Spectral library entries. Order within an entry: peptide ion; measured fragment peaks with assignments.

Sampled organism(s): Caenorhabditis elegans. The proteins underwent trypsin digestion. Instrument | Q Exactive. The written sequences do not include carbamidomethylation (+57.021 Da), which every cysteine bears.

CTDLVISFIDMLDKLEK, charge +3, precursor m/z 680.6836
{147.113, 177} y1
{171.076, 224}
{185.165, 208} internal LV-CO
{201.123, 234} internal IS
{213.160, 175} internal LV
{229.118, 526} internal DL
{234.091, 397} a2
{239.095, 176}
{250.118, 259}
{262.085, 248} b2
{307.237, 394}
{328.186, 409} internal DLV
{340.258, 164}
{377.113, 632} b3
{387.272, 221}
{391.197, 166}
{429.237, 138}
{490.195, 376} b4
{502.303, 356}
{517.337, 219} y4
{589.263, 216} b5
{615.385, 826}
{632.362, 251} y5
{669.856, 152} y11^2
{670.359, 383}
{726.389, 527} y12^2
{728.470, 797}
{745.446, 234} y6
{761.394, 184}
{776.431, 486}
{827.531, 577}
{848.425, 138}
{876.479, 252} y7
{890.489, 216}
{991.507, 1000} y8
{1104.595, 522} y9
{1251.642, 181} y10
{1339.697, 248}
{1451.775, 208} y12
{1714.344, 162}
Conf.: confident

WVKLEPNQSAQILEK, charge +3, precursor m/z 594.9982
{129.102, 203} y1-H2O
{132.080, 93}
{136.076, 639}
{147.112, 110} y1
{159.092, 188} imm W
{170.060, 184}
{173.128, 131}
{201.123, 158}
{227.175, 101}
{235.144, 634}
{241.132, 118}
{258.164, 167} a2
{263.138, 179}
{276.154, 80} y2
{286.153, 94} b2
{296.197, 112}
{320.160, 219}
{355.069, 179}
{357.067, 258}
{371.228, 70} y3-H2O
{389.238, 111} y3
{423.234, 133}
{502.323, 109} y4
{555.793, 70} y10-NH3^2
{613.359, 68} y5-NH3
{630.381, 70} y5
{635.310, 293}
{636.318, 330}
{656.375, 123} b5
{701.421, 186} y6
{736.361, 160}
{737.362, 199}
{788.452, 260} y7
{793.434, 115}
{868.419, 42}
{899.488, 73} y8-NH3
{907.413, 73}
{924.423, 280}
{925.427, 1000}
{1088.499, 155}
Conf.: confident

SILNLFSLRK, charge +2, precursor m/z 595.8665
{84.081, 192} imm K-NH3
{86.097, 1000} imm L/I
{120.081, 473} imm F
{129.102, 212} y1-H2O
{136.076, 209}
{173.128, 822} a2
{201.123, 563} b2
{217.133, 141}
{228.134, 172} internal LN
{245.129, 86}
{258.146, 60}
{276.133, 53}
{314.208, 78} b3
{332.161, 66}
{356.070, 61}
{357.067, 104}
{416.296, 39} y3
{428.251, 58} b4
{439.265, 70} y7^2
{495.809, 266} y8^2
{503.331, 146} y4
{522.302, 46}
{541.333, 36} b5
{547.299, 207}
{590.313, 171}
{609.340, 115}
{650.399, 367} y5
{660.382, 50}
{661.351, 208}
{747.413, 202}
{756.410, 42}
{763.482, 161} y6
{774.429, 55}
{860.505, 60} y7-NH3
{877.524, 327} y7
{894.479, 97}
{903.475, 37}
{973.577, 46} y8-NH3
{990.608, 216} y8
{1013.501, 51}
Conf.: confident